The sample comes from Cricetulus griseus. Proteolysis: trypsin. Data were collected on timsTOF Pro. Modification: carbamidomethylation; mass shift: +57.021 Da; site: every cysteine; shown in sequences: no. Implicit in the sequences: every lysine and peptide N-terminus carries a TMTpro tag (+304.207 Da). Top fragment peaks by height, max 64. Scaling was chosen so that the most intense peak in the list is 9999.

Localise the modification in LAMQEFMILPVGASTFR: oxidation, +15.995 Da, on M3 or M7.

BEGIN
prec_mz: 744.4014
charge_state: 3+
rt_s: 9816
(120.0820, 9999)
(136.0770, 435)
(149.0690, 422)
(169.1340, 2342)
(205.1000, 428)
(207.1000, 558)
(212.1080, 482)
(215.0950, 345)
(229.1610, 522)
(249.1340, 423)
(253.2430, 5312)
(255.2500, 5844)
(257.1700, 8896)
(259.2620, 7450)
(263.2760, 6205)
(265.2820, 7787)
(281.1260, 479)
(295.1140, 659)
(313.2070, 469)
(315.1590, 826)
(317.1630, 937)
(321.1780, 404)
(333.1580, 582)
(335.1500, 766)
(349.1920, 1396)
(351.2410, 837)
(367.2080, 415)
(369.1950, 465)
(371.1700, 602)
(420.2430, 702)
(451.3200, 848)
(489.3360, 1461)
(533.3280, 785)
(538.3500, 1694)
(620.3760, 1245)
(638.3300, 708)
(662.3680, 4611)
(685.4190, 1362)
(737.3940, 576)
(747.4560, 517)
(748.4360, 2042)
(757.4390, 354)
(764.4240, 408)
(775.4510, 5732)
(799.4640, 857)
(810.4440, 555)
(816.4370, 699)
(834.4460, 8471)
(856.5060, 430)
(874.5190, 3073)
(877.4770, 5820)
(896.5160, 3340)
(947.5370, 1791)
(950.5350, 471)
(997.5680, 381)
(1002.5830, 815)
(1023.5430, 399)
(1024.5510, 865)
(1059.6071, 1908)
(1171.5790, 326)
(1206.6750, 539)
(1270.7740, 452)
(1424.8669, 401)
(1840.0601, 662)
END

The ion evidence from b3 at 620.3760, b4 at 748.4360 and b5 at 877.4770 matches a modified M7 and not a modification on M3. The peptide is LAMQEFM[Oxidation]ILPVGASTFR, with the modification on M7.

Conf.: confident, 99%
Marked peaks:
mz,ion
638.3300,y6
737.3940,y7
834.4460,y8
947.5370,y9
489.3360,b2
620.3760,b3
748.4360,b4
877.4770,b5
1024.5510,b6
1171.5790,b7
816.4370,y8-H2O
120.0820,imm. F
Probable second peptide in the scan: DLELVQGFMPNFSK (3+, m/z 745.08): y1 451.3200, b2 533.3280, y2 538.3500, b3 662.3680, y3 685.4190, b4 775.4510, y4 799.4640, b5 874.5190, y5 896.5160, b6 1002.5830, b7 1059.6071, b8 1206.6750